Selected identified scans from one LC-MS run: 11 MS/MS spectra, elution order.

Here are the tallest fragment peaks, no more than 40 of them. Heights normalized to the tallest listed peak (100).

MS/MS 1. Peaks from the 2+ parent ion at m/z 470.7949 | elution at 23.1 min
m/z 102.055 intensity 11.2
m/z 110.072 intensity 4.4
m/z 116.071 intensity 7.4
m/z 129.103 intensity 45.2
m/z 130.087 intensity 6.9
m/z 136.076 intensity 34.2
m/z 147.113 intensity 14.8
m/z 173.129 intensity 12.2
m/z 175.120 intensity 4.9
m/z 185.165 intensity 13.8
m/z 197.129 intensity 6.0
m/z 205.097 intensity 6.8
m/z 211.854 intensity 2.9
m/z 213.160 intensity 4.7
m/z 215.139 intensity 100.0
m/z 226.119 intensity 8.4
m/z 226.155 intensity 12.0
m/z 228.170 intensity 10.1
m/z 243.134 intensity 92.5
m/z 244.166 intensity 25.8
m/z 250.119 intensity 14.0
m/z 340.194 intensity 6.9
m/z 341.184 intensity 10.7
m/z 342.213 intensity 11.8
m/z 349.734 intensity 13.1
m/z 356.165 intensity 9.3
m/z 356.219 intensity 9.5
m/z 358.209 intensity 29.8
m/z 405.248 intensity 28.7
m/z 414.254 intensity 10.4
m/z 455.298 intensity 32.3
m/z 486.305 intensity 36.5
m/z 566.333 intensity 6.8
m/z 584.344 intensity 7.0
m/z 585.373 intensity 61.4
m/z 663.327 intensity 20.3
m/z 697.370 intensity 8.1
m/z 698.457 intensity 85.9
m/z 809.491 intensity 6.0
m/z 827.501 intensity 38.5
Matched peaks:
imm(E) 102.055
y1-H2O 129.103
y1-NH3 130.087
y1 147.113
int. IV-CO 185.165
int. IV 213.160
a2 215.139
y2-H2O 226.155
int. VK 228.170
b2 243.134
y2 244.166
y3-NH3 341.184
int. VKN 342.213
y6²⁺ 349.734
b3 356.219
y3 358.209
y7-H2O²⁺ 405.248
y7²⁺ 414.254
int. IVKN 455.298
y4 486.305
y5 585.373
y6 698.457
y7-H2O 809.491
y7 827.501
Match: IEIVKNPK
Estimated probability: 99%
Matched intensity: 82%; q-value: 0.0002; Order not fixed by the main ion series: none

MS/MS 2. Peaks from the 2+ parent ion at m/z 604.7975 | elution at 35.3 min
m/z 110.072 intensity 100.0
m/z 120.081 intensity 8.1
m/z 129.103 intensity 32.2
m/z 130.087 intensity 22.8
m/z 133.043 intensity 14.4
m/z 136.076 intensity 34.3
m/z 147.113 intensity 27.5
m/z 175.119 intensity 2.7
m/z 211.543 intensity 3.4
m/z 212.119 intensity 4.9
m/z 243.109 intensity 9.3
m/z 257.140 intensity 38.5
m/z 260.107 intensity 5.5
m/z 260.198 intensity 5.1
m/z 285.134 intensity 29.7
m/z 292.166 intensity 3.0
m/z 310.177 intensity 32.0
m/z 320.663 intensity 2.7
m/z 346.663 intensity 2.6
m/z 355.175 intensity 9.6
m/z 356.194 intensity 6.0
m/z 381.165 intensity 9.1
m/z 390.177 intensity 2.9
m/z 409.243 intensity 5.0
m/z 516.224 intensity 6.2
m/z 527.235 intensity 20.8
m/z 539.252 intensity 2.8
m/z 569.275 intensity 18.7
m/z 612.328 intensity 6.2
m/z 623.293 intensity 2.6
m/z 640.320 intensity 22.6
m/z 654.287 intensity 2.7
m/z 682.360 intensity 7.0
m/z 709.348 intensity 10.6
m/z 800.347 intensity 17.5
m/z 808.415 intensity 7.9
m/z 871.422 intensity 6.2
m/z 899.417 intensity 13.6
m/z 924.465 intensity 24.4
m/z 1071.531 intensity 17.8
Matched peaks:
imm(H) 110.072
imm(F) 120.081
y1-H2O 129.103
y1-NH3 130.087
imm(C(cam)) 133.043
imm(Y) 136.076
y1 147.113
int. NQ 243.109
a2 257.140
int. C(cam)V 260.107
b2 285.134
y2-H2O 292.166
y2 310.177
b5²⁺ 320.663
int. NQI 356.194
b3-H2O 381.165
int. FNQ 390.177
y3 409.243
int. NQIC(cam) 516.224
b4 527.235
y4 569.275
a5 612.328
b5-NH3 623.293
b5 640.320
y5 682.360
b6 800.347
a7 871.422
b7 899.417
y7 924.465
y8 1071.531
Match: HFNQIC(cam)VYK
Estimated probability: 99%
Matched intensity: 91%; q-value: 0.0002; Order not fixed by the main ion series: N3-Q4

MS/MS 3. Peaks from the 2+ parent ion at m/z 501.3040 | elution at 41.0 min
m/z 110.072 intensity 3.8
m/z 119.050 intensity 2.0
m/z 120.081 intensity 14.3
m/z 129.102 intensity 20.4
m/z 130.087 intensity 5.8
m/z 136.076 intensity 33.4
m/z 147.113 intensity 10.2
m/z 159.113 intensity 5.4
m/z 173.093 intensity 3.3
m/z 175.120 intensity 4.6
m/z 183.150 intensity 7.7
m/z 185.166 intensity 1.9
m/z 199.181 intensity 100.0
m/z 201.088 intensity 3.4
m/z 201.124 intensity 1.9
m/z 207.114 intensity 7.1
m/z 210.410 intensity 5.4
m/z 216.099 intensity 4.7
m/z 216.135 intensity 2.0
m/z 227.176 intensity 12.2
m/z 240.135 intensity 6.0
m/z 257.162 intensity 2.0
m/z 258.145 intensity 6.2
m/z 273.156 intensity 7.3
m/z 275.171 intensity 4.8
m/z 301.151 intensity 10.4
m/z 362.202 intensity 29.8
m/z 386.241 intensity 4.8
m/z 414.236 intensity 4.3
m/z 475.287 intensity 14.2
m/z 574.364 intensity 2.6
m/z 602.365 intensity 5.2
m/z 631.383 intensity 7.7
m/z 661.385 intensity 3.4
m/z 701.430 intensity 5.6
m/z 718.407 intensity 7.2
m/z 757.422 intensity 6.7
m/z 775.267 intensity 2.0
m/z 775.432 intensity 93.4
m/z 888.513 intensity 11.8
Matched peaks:
y1-H2O 129.102
y1-NH3 130.087
y1 147.113
a2 199.181
int. IS 201.124
int. SQ 216.099
b2 227.176
y2-H2O 257.162
y2-NH3 258.145
y2 275.171
int. GSGV 301.151
y3 362.202
y4 475.287
y6 631.383
y7 718.407
y8-H2O 757.422
y8 775.432
y9 888.513
Match: LIGSGVISQK
Estimated probability: 99%
Matched intensity: 72%; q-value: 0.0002; Order not fixed by the main ion series: G5-V6

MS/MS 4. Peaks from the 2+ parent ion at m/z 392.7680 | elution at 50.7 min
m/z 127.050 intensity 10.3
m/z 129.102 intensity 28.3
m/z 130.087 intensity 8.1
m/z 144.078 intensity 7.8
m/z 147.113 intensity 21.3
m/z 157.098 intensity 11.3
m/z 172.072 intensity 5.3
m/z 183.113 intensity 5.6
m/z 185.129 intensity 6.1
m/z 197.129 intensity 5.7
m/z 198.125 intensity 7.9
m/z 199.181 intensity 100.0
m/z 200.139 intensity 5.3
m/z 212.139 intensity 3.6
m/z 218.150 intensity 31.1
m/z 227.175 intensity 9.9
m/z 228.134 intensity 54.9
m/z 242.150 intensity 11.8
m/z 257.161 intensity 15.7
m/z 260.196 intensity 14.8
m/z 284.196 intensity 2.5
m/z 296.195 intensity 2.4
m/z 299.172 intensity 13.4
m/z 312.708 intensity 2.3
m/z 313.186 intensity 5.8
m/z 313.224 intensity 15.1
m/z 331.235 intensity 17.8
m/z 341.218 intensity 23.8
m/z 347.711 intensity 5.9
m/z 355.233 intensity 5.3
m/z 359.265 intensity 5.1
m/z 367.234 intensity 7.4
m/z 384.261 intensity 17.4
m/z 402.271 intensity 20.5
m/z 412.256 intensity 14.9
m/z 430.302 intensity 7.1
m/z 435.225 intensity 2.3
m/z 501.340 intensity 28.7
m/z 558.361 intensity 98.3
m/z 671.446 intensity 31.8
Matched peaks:
y1-H2O 129.102
y1-NH3 130.087
y1 147.113
int. GV 157.098
int. AL 185.129
a2 199.181
y2-H2O 200.139
y2 218.150
b2 227.175
int. GVA 228.134
b3 284.196
y3-H2O 313.224
y3 331.235
int. IGVA 341.218
int. VALA 355.233
y4-H2O 384.261
y4 402.271
y5 501.340
y6 558.361
y7 671.446
Match: IIGVALAK
Estimated probability: 99%
Matched intensity: 78%; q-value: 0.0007; Order not fixed by the main ion series: none

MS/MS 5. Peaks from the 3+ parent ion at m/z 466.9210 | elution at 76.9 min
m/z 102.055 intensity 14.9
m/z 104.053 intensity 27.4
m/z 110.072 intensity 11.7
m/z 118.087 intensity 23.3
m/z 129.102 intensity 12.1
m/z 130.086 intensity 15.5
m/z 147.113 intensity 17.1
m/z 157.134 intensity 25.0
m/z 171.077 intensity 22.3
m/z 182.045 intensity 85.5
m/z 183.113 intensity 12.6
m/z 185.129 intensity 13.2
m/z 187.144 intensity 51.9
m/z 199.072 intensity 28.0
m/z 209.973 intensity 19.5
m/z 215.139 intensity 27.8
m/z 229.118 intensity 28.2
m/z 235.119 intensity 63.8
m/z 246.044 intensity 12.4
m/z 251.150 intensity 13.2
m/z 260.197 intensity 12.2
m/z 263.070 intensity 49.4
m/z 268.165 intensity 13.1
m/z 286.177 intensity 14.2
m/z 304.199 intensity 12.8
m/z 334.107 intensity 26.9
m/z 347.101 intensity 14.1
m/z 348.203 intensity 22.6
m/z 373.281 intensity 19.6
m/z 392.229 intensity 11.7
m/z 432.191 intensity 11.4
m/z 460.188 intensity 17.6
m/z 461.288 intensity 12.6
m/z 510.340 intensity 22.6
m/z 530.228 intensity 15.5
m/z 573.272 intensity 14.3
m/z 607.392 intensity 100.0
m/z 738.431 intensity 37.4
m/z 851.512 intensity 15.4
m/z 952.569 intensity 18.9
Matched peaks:
imm(M) 104.053
imm(H) 110.072
y1-H2O 129.102
y1-NH3 130.086
y1 147.113
int. AL-CO 157.134
int. AL 185.129
y3²⁺ 187.144
b2-CH4SO 199.072
int. LT 215.139
int. PH 235.119
int. HL 251.150
y2 260.197
b2 263.070
int. ALT-H2O 268.165
int. ALT 286.177
y5²⁺ 304.199
b3 334.107
int. PHL 348.203
y3 373.281
int. PHLL 461.288
y4 510.340
b5-H2O 530.228
y5 607.392
y6 738.431
y7 851.512
y8 952.569
Match: DM(ox)ALTIMPHLLK
Estimated probability: 99%
Matched intensity: 71%; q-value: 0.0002; Order not fixed by the main ion series: D1-M2

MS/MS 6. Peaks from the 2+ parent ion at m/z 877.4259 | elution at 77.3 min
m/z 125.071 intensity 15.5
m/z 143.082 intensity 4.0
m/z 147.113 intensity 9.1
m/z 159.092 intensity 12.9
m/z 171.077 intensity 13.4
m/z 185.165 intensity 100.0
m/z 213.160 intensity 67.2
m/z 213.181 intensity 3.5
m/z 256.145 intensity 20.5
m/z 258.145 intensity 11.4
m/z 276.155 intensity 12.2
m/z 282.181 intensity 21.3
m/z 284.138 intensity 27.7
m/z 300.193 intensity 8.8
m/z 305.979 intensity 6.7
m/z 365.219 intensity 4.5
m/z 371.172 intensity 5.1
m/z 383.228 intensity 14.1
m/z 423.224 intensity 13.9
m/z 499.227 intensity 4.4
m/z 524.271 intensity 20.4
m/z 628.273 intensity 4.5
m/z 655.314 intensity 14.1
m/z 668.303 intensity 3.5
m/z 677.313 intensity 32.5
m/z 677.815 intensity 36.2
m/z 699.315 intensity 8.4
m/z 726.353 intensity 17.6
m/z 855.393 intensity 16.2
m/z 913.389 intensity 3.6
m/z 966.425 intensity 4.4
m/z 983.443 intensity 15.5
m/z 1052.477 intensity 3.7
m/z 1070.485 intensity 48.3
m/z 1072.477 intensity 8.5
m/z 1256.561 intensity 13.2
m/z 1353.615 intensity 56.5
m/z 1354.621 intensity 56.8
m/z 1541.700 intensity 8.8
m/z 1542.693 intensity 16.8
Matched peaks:
y1 147.113
imm(W) 159.092
a2 185.165
b2 213.160
int. PW-CO 256.145
y2-H2O 258.145
y2 276.155
b3-H2O 282.181
int. PW 284.138
b3 300.193
int. PWS 371.172
b4-H2O 383.228
y3 423.224
int. PWSQ 499.227
y4 524.271
int. PWSQE 628.273
y5 655.314
y11-H2O²⁺ 668.303
y11²⁺ 677.313
y11²⁺ M+1 677.815
int. PWSQEA 699.315
y6 726.353
y7 855.393
y8-NH3 966.425
y8 983.443
y9-H2O 1052.477
y9 1070.485
y10 1256.561
y11 1353.615
y11 M+1 1354.621
y13 1541.700
Match: LVSTPWSQEAMTFEK
Estimated probability: 99%
Matched intensity: 90%; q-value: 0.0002; Order not fixed by the main ion series: L1-V2

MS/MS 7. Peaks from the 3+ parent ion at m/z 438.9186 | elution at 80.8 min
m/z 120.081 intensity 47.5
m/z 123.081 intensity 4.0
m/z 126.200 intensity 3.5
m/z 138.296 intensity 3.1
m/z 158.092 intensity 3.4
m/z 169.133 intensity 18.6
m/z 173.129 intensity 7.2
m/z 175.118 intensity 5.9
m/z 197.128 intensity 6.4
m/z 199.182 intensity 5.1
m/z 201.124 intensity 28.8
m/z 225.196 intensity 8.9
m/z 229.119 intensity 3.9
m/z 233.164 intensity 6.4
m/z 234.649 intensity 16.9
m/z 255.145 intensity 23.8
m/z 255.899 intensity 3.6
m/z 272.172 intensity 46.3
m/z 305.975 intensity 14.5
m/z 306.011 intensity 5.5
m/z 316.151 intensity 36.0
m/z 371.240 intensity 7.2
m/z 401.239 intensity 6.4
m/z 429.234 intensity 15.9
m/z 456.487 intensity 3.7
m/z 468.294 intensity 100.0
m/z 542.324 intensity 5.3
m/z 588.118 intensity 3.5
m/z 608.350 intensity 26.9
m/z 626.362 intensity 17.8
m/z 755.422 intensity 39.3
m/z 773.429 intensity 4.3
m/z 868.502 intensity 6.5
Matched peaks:
imm(F) 120.081
y1-NH3 158.092
int. PV-CO 169.133
a2 173.129
y1 175.118
int. PV 197.128
b2 201.124
int. DI 229.119
y4²⁺ 234.649
y2-NH3 255.145
y2 272.172
b3 316.151
y3 371.240
a4 401.239
b4 429.234
y4 468.294
b5 542.324
y6-H2O 608.350
y6 626.362
y7-H2O 755.422
y7 773.429
y8-H2O 868.502
Match: LSDILFGTPVPR
Estimated probability: 99%
Matched intensity: 88%; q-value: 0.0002; Order not fixed by the main ion series: L1-S2, G7-T8

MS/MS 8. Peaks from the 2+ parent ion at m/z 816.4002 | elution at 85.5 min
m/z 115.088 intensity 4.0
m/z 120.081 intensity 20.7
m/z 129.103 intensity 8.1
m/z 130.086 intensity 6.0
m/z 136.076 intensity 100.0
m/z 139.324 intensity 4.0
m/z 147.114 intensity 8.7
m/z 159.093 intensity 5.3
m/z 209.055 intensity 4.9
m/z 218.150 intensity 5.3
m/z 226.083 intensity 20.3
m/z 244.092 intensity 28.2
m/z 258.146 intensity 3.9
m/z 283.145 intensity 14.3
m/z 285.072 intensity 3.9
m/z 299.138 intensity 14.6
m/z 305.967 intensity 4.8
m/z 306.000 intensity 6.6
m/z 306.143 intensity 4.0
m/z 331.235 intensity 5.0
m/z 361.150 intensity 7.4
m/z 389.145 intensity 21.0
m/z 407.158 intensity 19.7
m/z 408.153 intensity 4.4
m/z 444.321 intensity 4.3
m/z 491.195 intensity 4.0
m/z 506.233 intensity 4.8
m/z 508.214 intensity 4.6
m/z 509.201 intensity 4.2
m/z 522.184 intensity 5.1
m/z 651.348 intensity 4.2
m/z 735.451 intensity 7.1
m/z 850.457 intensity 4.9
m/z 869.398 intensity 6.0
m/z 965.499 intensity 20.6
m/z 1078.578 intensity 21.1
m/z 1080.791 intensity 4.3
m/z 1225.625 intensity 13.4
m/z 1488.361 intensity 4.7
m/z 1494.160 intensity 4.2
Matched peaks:
imm(F) 120.081
y1-H2O 129.103
y1-NH3 130.086
imm(Y) 136.076
y1 147.114
y2 218.150
b2-H2O 226.083
b2 244.092
y3 331.235
b3-H2O 389.145
b3 407.158
y4 444.321
y7 735.451
y8 850.457
y9 965.499
y10 1078.578
Match: ENYFLDDGAYLIAK
Estimated probability: 99%
Matched intensity: 68%; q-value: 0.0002; Order not fixed by the main ion series: E1-N2, G8-Y10

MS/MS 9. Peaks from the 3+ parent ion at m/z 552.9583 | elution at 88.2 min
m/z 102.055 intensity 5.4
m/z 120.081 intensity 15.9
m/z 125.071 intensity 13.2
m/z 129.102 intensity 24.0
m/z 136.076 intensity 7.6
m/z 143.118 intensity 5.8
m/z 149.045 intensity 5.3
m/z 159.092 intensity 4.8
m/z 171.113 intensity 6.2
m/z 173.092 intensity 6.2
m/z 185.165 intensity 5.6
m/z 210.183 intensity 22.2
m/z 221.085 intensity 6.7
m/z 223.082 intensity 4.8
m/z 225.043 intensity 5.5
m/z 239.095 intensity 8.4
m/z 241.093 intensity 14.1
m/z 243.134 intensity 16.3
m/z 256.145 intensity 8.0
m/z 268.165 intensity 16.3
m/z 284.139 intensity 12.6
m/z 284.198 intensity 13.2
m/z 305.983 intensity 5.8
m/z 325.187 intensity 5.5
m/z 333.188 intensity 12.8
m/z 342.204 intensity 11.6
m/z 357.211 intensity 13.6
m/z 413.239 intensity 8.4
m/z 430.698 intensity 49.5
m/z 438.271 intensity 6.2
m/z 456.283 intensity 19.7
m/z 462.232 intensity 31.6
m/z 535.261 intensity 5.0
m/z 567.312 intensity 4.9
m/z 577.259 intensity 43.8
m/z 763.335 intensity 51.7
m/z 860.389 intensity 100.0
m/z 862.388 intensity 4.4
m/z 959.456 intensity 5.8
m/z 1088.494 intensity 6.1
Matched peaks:
imm(E) 102.055
int. AV-CO 143.118
imm(W) 159.092
int. AV 171.113
b2 173.092
int. IE 243.134
int. PW-CO 256.145
b3-H2O 268.165
int. PW 284.139
int. IAV 284.198
y3 333.188
int. VIE 342.204
b4 357.211
int. AVIE 413.239
y7²⁺ 430.698
b5-H2O 438.271
b5 456.283
y4 462.232
y5 577.259
y6 763.335
y7 860.389
y8 959.456
y9 1088.494
Match: ATIAVIEVPWDEASR
Estimated probability: 99%
Matched intensity: 74%; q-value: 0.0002; Order not fixed by the main ion series: A1-T2, I3-A4, A13-R15

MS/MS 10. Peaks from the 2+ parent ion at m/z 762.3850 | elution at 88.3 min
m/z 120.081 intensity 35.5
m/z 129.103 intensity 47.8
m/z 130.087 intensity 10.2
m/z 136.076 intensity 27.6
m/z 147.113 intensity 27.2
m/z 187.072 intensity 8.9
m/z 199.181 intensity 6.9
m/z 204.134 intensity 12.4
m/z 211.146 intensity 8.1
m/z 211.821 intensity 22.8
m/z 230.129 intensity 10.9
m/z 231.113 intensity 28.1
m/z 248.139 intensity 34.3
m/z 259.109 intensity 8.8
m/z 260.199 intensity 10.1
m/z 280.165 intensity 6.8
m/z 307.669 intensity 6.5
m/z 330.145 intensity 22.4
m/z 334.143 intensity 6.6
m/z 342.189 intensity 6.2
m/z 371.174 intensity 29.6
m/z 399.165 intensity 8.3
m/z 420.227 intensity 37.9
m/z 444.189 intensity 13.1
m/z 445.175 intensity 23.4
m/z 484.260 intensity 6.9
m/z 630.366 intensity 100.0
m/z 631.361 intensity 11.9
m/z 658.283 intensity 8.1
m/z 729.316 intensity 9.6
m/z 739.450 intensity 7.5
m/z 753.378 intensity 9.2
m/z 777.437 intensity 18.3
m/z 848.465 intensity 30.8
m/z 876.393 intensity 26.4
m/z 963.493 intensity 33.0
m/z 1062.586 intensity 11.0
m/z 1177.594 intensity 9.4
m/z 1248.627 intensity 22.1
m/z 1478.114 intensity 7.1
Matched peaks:
imm(F) 120.081
y1-H2O 129.103
y1-NH3 130.087
y1 147.113
int. AD 187.072
int. PI 211.146
a2 248.139
b2-NH3 259.109
y2 260.199
b3-NH3 330.145
int. PIC(cam) 371.174
y3 420.227
b4-H2O 444.189
b4-NH3 445.175
int. PIC(cam)L 484.260
y5 630.366
b6-H2O 658.283
b7-H2O 729.316
precursor-H2O²⁺ 753.378
y6 777.437
y7 848.465
b8-H2O 876.393
y8 963.493
y9 1062.586
y10 1177.594
y11 1248.627
Match: QFADVDAFPIC(cam)LK
Estimated probability: 99%
Matched intensity: 78%; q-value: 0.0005; Order not fixed by the main ion series: Q1-F2, P9-I10

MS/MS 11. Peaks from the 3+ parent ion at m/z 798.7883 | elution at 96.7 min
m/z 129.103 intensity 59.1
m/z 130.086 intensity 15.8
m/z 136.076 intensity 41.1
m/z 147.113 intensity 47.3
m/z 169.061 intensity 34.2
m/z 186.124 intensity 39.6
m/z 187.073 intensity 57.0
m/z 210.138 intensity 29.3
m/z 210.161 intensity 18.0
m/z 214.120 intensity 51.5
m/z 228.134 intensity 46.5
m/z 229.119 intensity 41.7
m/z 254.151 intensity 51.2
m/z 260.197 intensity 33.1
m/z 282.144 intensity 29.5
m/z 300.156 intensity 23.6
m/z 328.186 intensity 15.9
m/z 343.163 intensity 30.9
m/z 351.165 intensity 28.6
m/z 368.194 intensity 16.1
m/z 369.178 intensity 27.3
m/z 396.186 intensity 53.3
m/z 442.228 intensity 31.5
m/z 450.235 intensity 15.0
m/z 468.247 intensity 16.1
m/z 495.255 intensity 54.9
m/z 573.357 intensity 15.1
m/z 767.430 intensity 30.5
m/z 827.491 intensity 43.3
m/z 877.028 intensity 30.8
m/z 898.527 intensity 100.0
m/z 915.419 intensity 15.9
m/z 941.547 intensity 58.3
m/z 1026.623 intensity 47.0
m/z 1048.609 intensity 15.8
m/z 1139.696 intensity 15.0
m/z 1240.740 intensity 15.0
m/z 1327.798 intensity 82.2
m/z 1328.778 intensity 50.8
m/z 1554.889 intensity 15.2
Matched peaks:
y1-H2O 129.103
y1-NH3 130.086
y1 147.113
b2-H2O 169.061
int. NV-CO 186.124
b2 187.073
int. NV 214.120
int. IN 228.134
int. VE 229.119
y2 260.197
b3-H2O 282.144
b3 300.156
int. VEV 328.186
int. NVE 343.163
b4-H2O 396.186
int. NVEV 442.228
b5-H2O 495.255
y5 573.357
y15²⁺ 827.491
y16²⁺ 877.028
y8 898.527
y17²⁺ 941.547
y9 1026.623
y10 1139.696
y11 1240.740
y12 1327.798
y14 1554.889
Match: EGINVEVVNISTIKPLDEALIK
Estimated probability: 99%
Matched intensity: 75%; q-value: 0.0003; Order not fixed by the main ion series: E1-G2, N4-V5, N9-I10, P15-D17, E18-L20

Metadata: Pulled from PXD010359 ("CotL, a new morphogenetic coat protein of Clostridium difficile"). The sample originates from Clostridioides difficile 630. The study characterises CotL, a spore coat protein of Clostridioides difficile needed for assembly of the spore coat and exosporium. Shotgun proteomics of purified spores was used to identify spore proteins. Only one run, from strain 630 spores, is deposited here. Sample details: strain: 630; material: spores; extract: total spore proteins, urea 8 M. Digestion was done with trypsin. For these measurements the instrument was Q Exactive HF and fragmentation was done by HCD.